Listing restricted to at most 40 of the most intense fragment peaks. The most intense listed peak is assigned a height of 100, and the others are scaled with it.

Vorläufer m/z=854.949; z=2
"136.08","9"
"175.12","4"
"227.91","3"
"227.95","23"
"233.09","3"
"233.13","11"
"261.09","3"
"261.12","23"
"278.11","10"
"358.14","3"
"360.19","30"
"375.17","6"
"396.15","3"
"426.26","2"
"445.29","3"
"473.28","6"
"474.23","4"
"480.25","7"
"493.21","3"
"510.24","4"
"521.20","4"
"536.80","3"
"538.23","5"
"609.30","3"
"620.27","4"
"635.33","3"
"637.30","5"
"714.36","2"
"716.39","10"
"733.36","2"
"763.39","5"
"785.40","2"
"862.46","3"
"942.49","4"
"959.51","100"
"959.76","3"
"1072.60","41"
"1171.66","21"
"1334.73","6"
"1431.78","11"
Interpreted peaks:
* 175.12 = y1 +R
* 635.33 = y5
* 763.39 = y6 +Q
* 862.46 = y7 +V
* 959.51 = y8 +P
* 480.25 = y8^2
* 1072.60 = y9 +L
* 536.80 = y9^2
* 1171.66 = y10 +V
* 1334.73 = y11 +Y
* 1431.78 = y12 +P
* 716.39 = y12^2
* 278.11 = b2 +YN
* 375.17 = b3 +P
* 538.23 = b4 +Y
* 637.30 = b5 +V
* 942.49 = y8-NH3
* 261.09 = b2-NH3
* 358.14 = b3-NH3
* 521.20 = b4-NH3
* 620.27 = b5-NH3
* 733.36 = b6-NH3
* 510.24 = a4
* 609.30 = a5
* 233.13 = PY-CO internal
* 261.12 = PY internal
* 360.19 = PYV internal
* 473.28 = PYVL internal
* 474.23 = NPYV internal
* 136.08 = imm(Y)
What it could be:
#1 YNPYVLPVQC[Propionamide]TGKR 70%
Neutral mass: 1707.883 Da

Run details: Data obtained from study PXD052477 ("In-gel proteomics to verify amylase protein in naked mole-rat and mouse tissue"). The study covers Mus musculus and Heterocephalus glaber. Recorded for this sample: extract: in-gel tryptic digest. The digest was prepared with trypsin. Which instrument and fragmentation? Orbitrap Exploris 480 and HCD.